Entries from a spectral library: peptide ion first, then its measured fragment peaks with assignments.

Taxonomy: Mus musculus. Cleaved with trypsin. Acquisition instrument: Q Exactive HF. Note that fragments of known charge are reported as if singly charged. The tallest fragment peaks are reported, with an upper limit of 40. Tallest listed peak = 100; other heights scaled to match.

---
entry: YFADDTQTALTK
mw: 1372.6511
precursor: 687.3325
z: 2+
peak_list:
  147.112: 7  # y1
  172.115: 2
  173.128: 3
  175.119: 2
  191.117: 3  # internal FA-CO
  201.123: 2
  212.102: 2
  217.136: 6
  219.112: 2  # internal FA
  230.149: 2  # y2-H2O
  244.165: 2
  248.160: 8  # y2
  251.150: 2
  283.143: 100  # a2
  311.138: 31  # b2
  311.170: 2
  359.203: 6
  361.244: 7  # y3
  382.175: 3  # b3
  430.239: 8
  432.280: 8  # y4
  435.772: 5
  533.327: 11  # y5
  543.323: 8
  614.240: 4
  642.391: 3
  661.385: 4  # y6
  685.278: 2
  703.359: 2
  762.434: 13  # y7
  816.373: 2
  828.473: 5
  877.460: 15  # y8
  942.517: 2
  992.487: 35  # y9
  1045.513: 11  # y10-H2O
  1063.523: 93  # y10
  1128.583: 9
  1210.592: 7  # y11
  1372.715: 12
Probability correct: 99%